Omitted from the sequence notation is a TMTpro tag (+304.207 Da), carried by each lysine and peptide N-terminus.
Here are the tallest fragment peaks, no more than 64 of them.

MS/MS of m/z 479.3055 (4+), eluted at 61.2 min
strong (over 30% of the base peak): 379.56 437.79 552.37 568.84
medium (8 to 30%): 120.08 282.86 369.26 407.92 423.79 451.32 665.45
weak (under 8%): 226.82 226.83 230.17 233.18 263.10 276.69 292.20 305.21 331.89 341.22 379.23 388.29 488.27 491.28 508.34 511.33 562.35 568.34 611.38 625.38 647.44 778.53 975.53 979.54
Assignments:
mz,ion
451.32,y1 +K
552.37,y2 +T
276.69,y2++
665.45,y3 +L
778.53,y4 +I
369.26,b1++ +K
437.79,b2++ +H
292.20,b2+++
511.33,b3++ +F
341.22,b3+++
568.84,b4++ +D
379.56,b4+++
625.38,b5++ +I
647.44,y3-H2O
263.10,internal FD
120.08,Imm-F
305.21,intact tag
Best candidate: KHFDILTK (prob. 50%); alternatively KHFDLLTK (prob. 50%)
The I/L forms fit the peaks equally well.
Observed mass: 1913.193 Da

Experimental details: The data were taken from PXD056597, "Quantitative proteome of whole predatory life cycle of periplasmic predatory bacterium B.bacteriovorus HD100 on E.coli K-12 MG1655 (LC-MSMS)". organism=Bdellovibrio bacteriovorus HD100. Recorded for this sample: strain: HD100 and K-12 MG1655; material: cell pellet; genotype: wild type; medium: Ca/HEPES buffer. Digestion protease: trypsin. Instrument: Orbitrap Fusion Lumos.